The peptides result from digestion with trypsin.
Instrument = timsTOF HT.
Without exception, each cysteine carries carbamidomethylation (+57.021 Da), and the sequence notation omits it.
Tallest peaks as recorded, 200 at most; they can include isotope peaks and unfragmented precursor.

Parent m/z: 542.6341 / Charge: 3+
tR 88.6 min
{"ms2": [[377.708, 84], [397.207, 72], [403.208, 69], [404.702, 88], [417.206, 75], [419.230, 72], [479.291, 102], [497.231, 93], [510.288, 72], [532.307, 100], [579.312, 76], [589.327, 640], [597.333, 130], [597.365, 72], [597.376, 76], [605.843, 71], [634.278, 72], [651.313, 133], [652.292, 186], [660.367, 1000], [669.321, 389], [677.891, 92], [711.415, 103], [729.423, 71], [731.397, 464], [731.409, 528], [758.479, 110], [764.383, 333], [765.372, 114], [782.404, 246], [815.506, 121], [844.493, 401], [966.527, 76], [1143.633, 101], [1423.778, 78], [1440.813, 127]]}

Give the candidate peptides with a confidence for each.
ANSPLGEILAAGLANSK
Match confidence: 99%

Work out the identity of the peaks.
419.230 = y4, 532.307 = y5 +L, 589.327 = y6 +G, 660.367 = y7 +A, 731.409 = y8 +A, 844.493 = y9 +L, 479.291 = y10²⁺ +I, 1143.633 = y12 +GE, 1440.813 = y15 +SPL, 669.321 = b7, 782.404 = b8 +I, 966.527 = b10 +LA, 1423.778 = y15-NH3, 651.313 = b7-H2O, 652.292 = b7-NH3, 764.383 = b8-H2O, 765.372 = b8-NH3, 397.207 = int PLGE

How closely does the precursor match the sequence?
A theoretical m/z of 542.6334 puts the error at +1.3 ppm.

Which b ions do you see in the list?
b7, b8 and b10.

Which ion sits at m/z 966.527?
The identity of the m/z 966.527 peak is b10: the first 10 residues (ANSPLGEILA), charge 1+.